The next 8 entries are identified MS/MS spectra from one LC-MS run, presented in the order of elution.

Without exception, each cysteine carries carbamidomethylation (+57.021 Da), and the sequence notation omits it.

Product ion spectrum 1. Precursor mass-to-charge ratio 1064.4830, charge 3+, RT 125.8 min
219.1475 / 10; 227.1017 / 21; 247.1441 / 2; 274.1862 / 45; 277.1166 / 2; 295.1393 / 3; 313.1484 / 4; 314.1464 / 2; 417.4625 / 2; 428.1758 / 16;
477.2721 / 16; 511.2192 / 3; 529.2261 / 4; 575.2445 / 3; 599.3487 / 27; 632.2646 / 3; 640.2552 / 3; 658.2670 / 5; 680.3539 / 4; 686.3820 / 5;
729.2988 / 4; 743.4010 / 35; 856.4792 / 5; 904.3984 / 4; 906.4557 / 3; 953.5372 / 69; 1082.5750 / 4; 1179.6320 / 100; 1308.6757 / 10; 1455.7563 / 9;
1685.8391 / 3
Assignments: [(274.1862, "y2 +VR"), (599.3487, "y5 +PLD"), (686.3820, "y6 +S"), (743.4010, "y7 +G"), (856.4792, "y8 +L"), (953.5372, "y9 +P"), (477.2721, "y9++"), (1082.5750, "y10 +E"), (1179.6320, "y11 +P"), (1308.6757, "y12 +E"), (247.1441, "b2 +FV"), (904.3984, "b8"), (219.1475, "a2"), (227.1017, "int EP"), (277.1166, "int FE"), (295.1393, "int PSQ-H2O"), (313.1484, "int PSQ"), (428.1758, "int PSQD"), (529.2261, "int PSQDT"), (575.2445, "int PGGSFE"), (658.2670, "int PSQDTE")]
Ranked matches:
1) FVPSQDTEAGSDM[+15.9949]GPGGSFEPEPLGSPLDVR: 90%
Modifications: oxidation on M13 | Error: -4.0 ppm

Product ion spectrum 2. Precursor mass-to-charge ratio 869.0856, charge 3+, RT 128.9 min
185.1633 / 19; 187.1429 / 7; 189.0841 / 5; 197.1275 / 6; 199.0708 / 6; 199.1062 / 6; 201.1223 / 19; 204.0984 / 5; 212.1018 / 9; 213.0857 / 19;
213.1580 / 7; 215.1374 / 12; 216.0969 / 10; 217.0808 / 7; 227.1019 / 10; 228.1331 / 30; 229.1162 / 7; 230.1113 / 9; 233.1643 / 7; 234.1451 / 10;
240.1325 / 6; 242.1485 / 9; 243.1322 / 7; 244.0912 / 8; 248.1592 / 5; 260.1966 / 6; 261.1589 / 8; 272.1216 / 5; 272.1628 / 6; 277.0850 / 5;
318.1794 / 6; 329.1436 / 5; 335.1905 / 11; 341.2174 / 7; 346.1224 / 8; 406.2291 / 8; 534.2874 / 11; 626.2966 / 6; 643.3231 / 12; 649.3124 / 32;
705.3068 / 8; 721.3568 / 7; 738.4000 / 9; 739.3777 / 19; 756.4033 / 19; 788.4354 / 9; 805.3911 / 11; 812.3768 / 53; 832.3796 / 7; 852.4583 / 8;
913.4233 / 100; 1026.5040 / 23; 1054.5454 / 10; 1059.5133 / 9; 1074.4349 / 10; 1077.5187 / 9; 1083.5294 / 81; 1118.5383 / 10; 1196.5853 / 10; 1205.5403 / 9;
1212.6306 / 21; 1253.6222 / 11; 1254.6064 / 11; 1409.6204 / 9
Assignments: [(248.1592, "y2 +TK"), (335.1905, "y3 +S"), (406.2291, "y4 +A"), (534.2874, "y5 +Q"), (649.3124, "y6 +D"), (812.3768, "y7 +Y"), (913.4233, "y8 +T"), (1026.5040, "y9 +I"), (1083.5294, "y10 +G"), (1253.6222, "y12 +GL"), (217.0808, "b2 +ES"), (346.1224, "b3 +E"), (1205.5403, "b11"), (1409.6204, "b13 +FG"), (705.3068, "b13++"), (199.0708, "b2-H2O"), (1074.4349, "b10-H2O"), (189.0841, "a2"), (187.1429, "int IT-CO"), (197.1275, "int IT-H2O"), (201.1223, "int VE-CO"), (215.1374, "int IT"), (216.0969, "int DQ-CO"), (228.1331, "int GLG"), (229.1162, "int VE"), (233.1643, "int LF-CO"), (243.1322, "int EL"), (244.0912, "int DQ"), (261.1589, "int LF"), (277.0850, "int EM[+15.9949]"), (318.1794, "int LFG"), (341.2174, "int GLGI")]
Ranked matches:
1) ESEEM[+15.9949]GGKVELFGLGITYDQASTK: 99%
Modifications: oxidation on M5 | Error: +3.2 ppm

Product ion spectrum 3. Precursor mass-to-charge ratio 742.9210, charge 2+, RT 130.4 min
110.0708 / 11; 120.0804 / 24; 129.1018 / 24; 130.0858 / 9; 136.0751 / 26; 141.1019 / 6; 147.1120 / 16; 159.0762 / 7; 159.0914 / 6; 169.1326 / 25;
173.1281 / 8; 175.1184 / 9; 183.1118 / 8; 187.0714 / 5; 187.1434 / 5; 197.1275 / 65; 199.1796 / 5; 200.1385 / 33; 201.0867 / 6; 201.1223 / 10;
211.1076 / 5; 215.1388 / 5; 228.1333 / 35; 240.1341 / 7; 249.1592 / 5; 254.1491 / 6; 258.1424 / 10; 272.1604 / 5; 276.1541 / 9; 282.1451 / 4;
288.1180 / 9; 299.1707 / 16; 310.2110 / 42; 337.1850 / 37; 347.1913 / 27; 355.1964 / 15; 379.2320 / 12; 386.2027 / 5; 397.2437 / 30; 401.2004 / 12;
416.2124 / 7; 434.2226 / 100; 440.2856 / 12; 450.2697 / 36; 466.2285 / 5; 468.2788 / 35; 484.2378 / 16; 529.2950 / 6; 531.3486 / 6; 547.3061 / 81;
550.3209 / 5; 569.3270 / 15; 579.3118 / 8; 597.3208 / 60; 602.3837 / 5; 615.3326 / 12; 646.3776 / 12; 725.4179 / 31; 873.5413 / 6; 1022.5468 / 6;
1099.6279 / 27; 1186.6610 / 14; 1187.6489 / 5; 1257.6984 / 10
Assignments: [(147.1120, "y1 +K"), (531.3486, "y5"), (602.3837, "y6 +A"), (873.5413, "y9 +GTL"), (1099.6279, "y11 +PE"), (550.3209, "y11++"), (1186.6610, "y12 +S"), (1257.6984, "y13 +A"), (228.1333, "b2 +NL"), (299.1707, "b3 +A"), (386.2027, "b4 +S"), (129.1018, "y1-H2O"), (130.0858, "y1-NH3"), (211.1076, "b2-NH3"), (282.1451, "b3-NH3"), (466.2285, "b5-NH3"), (200.1385, "a2")]
Ranked matches:
1) NLASPEGTLATLGLK: 99%
Modifications: none | Error: +1.9 ppm

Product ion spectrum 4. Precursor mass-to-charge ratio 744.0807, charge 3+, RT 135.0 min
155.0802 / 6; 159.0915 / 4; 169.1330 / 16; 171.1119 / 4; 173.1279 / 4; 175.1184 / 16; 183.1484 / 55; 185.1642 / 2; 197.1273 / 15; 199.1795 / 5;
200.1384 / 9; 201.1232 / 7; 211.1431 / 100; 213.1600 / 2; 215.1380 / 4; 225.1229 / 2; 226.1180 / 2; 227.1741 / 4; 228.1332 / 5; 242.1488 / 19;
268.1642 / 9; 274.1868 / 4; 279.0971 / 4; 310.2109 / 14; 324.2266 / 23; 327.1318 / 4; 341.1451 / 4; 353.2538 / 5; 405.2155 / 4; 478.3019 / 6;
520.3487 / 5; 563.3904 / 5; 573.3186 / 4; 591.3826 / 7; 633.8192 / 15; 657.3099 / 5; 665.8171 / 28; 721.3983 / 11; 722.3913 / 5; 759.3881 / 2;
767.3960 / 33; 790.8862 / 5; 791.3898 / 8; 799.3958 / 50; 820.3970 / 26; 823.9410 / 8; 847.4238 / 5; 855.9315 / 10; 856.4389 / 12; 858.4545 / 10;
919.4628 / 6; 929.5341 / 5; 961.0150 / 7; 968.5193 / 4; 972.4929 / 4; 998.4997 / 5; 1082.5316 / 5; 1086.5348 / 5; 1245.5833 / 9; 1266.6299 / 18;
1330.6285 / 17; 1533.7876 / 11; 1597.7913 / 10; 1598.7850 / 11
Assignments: [(175.1184, "y1 +R"), (274.1868, "y2 +V"), (721.3983, "y6"), (858.4545, "y7 +H"), (972.4929, "y8 +N"), (1086.5348, "y9 +N"), (1330.6285, "y11 +PM[+15.9949]"), (665.8171, "y11++"), (1597.7913, "y14 +PGL"), (799.3958, "y14++"), (855.9315, "y15++ +L"), (961.0150, "y17++ +PI"), (211.1431, "b2 +IP"), (310.2109, "b3 +V"), (520.3487, "b5 +PI"), (1266.6299, "y11-CH4SO"), (633.8192, "y11-CH4SO++"), (657.3099, "y11-NH3++"), (1533.7876, "y14-CH4SO"), (767.3960, "y14-CH4SO++"), (790.8862, "y14-NH3++"), (823.9410, "y15-CH4SO++"), (847.4238, "y15-NH3++"), (183.1484, "a2"), (155.0802, "int PG"), (169.1330, "int PV-CO"), (171.1119, "int GL"), (185.1642, "int IV-CO"), (197.1273, "int PV"), (199.1795, "int IL-CO"), (213.1600, "int IV"), (227.1741, "int IL"), (268.1642, "int LPG"), (324.2266, "int PIL"), (478.3019, "int PILPG"), (591.3826, "int PILPGL"), (791.3898, "y14-NH3++ isotope"), (856.4389, "y15++ isotope"), (1598.7850, "y14 isotope")]
Ranked matches:
1) IPVPILPGLPM[+15.9949]NNHGNYIVR: 99%
Modifications: oxidation on M11 | Error: +4.9 ppm

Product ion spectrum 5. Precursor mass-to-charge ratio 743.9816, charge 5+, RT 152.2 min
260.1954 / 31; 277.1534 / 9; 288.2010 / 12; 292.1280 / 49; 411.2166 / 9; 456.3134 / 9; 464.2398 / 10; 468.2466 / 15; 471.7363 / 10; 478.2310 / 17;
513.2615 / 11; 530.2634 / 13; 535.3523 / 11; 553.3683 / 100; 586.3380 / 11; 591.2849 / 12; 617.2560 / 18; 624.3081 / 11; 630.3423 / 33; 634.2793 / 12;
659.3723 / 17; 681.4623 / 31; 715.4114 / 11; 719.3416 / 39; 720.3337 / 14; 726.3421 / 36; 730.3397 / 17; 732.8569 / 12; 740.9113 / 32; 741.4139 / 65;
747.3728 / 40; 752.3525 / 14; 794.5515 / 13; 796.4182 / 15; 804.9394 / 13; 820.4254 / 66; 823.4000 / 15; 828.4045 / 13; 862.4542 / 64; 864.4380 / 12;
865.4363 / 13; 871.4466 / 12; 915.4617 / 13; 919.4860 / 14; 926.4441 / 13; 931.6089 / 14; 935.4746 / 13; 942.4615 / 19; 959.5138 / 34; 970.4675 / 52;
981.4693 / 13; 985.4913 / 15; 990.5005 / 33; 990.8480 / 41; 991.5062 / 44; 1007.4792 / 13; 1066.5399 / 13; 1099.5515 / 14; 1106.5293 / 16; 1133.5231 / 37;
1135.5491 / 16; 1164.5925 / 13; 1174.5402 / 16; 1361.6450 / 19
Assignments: [(260.1954, "y2 +IK"), (456.3134, "y4 +PV"), (553.3683, "y5 +P"), (681.4623, "y6 +K"), (794.5515, "y7 +I"), (931.6089, "y8 +H"), (659.3723, "y11++ +EQE"), (740.9113, "y12++ +Y"), (804.9394, "y13++ +Q"), (862.4542, "y14++ +D"), (990.5005, "y24+++"), (292.1280, "b3 +AYG"), (634.2793, "b6 +LDN"), (747.3728, "b7 +I"), (586.3380, "y10-NH3++"), (796.4182, "y13-NH3++"), (991.5062, "y16-H2O++"), (617.2560, "b6-NH3"), (730.3397, "b7-NH3"), (726.3421, "int PEDLRD")]
Ranked matches:
1) AYGLDNIPEDLRDPFYIDQYEQEHIKPPVIK: 90%
Modifications: none | Error: +3.9 ppm

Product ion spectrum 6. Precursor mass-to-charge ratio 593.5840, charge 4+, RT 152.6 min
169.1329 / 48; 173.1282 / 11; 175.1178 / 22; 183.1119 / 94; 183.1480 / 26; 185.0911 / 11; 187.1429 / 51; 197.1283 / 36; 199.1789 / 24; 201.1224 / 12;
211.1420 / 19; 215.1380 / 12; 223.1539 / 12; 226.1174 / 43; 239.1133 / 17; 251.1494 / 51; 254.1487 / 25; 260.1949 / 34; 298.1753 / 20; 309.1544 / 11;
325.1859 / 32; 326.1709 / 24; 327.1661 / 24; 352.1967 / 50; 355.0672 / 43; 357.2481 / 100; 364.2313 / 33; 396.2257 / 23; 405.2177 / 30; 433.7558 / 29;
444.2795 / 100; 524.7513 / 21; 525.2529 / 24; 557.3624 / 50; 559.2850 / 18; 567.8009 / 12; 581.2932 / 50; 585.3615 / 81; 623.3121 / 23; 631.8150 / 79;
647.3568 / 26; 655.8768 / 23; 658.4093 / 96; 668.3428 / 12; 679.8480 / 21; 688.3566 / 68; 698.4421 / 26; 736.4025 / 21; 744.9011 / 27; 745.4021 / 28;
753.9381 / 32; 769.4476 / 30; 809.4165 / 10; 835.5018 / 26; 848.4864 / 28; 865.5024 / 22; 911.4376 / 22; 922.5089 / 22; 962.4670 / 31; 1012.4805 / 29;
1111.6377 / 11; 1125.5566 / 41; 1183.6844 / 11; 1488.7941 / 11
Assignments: [(260.1949, "y2 +LK"), (357.2481, "y3 +P"), (444.2795, "y4 +S"), (557.3624, "y5 +L"), (658.4093, "y6 +T"), (215.1380, "b2 +TL"), (352.1967, "b3 +H"), (1012.4805, "b9"), (1125.5566, "b10 +L"), (631.8150, "b11++ +H"), (688.3566, "b12++ +L"), (1488.7941, "b13 +I"), (744.9011, "b13++"), (769.4476, "y7-NH3"), (865.5024, "y8-H2O"), (197.1283, "b2-H2O"), (679.8480, "b12-NH3++"), (187.1429, "a2"), (173.1282, "int LS-CO"), (183.1119, "int LS-H2O"), (183.1480, "int IP-CO"), (185.0911, "int SP"), (201.1224, "int LS"), (211.1420, "int IP"), (223.1539, "int LH-CO"), (226.1174, "int PQ"), (239.1133, "int HT"), (251.1494, "int LH"), (298.1753, "int LSP"), (309.1544, "int PQT-H2O"), (327.1661, "int PQT"), (364.2313, "int LHL"), (745.4021, "b13++ isotope")]
Ranked matches:
1) TLHTTASNWLHLIPQTLSPLK: 99%
Modifications: none | Error: +0.4 ppm

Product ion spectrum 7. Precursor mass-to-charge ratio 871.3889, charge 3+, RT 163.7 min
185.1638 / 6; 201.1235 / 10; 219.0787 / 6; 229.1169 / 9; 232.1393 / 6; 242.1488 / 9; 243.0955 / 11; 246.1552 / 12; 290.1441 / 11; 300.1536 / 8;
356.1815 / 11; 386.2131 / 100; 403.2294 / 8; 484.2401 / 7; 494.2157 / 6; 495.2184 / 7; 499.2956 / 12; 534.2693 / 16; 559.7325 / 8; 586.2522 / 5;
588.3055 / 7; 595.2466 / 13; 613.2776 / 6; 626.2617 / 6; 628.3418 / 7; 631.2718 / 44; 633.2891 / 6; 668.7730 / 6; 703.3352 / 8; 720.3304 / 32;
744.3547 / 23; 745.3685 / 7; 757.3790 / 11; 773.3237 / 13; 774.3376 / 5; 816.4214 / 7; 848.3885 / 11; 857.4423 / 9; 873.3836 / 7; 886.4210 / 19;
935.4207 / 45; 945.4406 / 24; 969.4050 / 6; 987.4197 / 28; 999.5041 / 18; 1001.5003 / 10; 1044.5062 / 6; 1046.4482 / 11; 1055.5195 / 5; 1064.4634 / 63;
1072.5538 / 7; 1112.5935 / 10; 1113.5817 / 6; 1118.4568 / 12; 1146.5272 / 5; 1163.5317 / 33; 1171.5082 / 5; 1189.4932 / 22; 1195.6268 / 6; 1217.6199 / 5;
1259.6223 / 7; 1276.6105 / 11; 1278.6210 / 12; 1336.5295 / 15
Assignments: [(290.1441, "y2 +DR"), (403.2294, "y3 +I"), (534.2693, "y4 +M"), (720.3304, "y6 +GE"), (848.3885, "y7 +Q"), (935.4207, "y8 +S"), (1064.4634, "y9 +E"), (1163.5317, "y10 +V"), (1276.6105, "y11 +L"), (495.2184, "b4"), (626.2617, "b5 +M"), (773.3237, "b6 +F"), (987.4197, "b8 +VD"), (494.2157, "b8++"), (1118.4568, "b9 +M"), (559.7325, "b9++"), (1189.4932, "b10 +A"), (595.2466, "b10++"), (1336.5295, "b11 +M[+15.9949]"), (668.7730, "b11++"), (1046.4482, "y9-H2O"), (969.4050, "b8-H2O"), (586.2522, "b10-H2O++"), (201.1235, "int VE-CO"), (219.0787, "int AM[+15.9949]"), (229.1169, "int VE")]
Ranked matches:
1) ELHDMFVDMAM[+15.9949]LVESQGEMIDR: 99%
Modifications: oxidation on M11 | Error: +0.8 ppm
Apparently also in the isolation window: IYDDDFFQNLDGVANALDNIDAR/3 at m/z 872.08, with y2 246.1552, y5 588.3055, y6 703.3352, y7 816.4214, y9 1001.5003

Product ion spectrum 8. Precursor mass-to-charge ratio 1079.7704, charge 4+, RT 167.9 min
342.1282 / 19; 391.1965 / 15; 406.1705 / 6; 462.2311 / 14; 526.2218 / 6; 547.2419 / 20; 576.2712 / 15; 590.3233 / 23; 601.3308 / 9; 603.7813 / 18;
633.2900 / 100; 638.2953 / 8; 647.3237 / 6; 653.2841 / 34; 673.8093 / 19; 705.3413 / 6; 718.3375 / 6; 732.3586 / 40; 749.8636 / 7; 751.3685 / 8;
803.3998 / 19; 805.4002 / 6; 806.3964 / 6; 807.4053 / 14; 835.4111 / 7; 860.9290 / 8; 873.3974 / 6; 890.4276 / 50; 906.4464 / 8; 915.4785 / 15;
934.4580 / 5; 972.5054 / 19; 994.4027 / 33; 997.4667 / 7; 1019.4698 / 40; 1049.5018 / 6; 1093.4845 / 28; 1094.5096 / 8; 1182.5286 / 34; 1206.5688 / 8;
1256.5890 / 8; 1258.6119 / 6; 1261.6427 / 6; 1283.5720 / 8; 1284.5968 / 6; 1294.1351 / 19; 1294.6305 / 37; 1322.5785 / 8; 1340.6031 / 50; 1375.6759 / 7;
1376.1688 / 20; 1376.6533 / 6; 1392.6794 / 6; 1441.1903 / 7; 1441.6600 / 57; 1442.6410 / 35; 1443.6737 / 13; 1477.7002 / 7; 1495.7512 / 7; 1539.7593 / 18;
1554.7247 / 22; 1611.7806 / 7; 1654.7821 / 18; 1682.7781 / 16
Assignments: [(590.3233, "y5"), (705.3413, "y6 +D"), (915.4785, "y8 +PL"), (972.5054, "y9 +G"), (1392.6794, "y13"), (1539.7593, "y14 +F"), (1654.7821, "y15 +D"), (1294.1351, "y23++"), (1375.6759, "y24++ +Y"), (1441.1903, "y25++ +M"), (653.2841, "b6"), (994.4027, "b9 +PED"), (1093.4845, "b10 +V"), (547.2419, "b10++"), (1206.5688, "b11 +L"), (603.7813, "b11++"), (718.3375, "b14++ +SAA"), (1094.5096, "b20++"), (638.2953, "b12-H2O++"), (673.8093, "b13-H2O++"), (342.1282, "int PED"), (391.1965, "int FKD"), (1294.6305, "y23++ isotope"), (1376.1688, "y24++ isotope")]
Ranked matches:
1) HGEEVTPEDVLSAAMYPDVFAQFKDFTATFGPLDSLNTR: 90%
Modifications: none | Error: +2.4 ppm

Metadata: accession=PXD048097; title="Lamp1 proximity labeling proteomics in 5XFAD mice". The sample comes from Mus musculus. Sample conditions: treatment: proximity labeling with Lamp1 bait. Digested with trypsin. How were the spectra acquired? On Q Exactive, using HCD.